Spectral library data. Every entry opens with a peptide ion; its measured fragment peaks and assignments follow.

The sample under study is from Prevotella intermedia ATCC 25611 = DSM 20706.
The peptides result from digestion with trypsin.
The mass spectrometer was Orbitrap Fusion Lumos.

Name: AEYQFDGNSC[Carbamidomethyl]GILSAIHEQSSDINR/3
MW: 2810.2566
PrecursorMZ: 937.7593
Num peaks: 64
110.071 22 immonium H
120.080 21 immonium F
129.066 7
129.102 31
130.086 8
136.070 7
136.075 100 immonium Y
147.113 16
159.091 8
169.097 8
173.092 24 a2
175.119 21 y1
178.049 7
181.097 30
187.107 6
201.087 36 b2
201.124 8 LS internal
215.103 6
215.139 11
226.119 6
231.113 8
240.134 6
243.134 11
244.129 9
251.152 6 IH internal
265.118 6
275.102 11
287.098 6 DGN internal
289.162 9 y2
292.129 45 YQ internal
322.186 6 AIH internal
331.144 6 C[Carbamidomethyl]GI internal
364.151 11 b3
402.246 30 y3
517.270 6 y4
543.252 13 y9++
635.315 6 y11++
638.015 6
678.834 8 y12++
679.333 9 y12++ M+1
691.338 19 y6
705.325 7
722.865 6
735.367 14 y13++
813.419 13
819.397 25 y7
900.439 12 y16++
916.140 6
943.957 6 y17++
948.441 34 y8
1017.458 6
1029.482 9 y19++
1085.498 70 y9
1150.568 7
1151.529 6 y21-H2O++
1160.530 12 y21++
1164.542 7
1198.581 34 y10
1200.576 8
1269.621 22 y11
1271.607 8
1356.650 36 y12
1469.735 33 y13
1625.833 8
Probability: 99%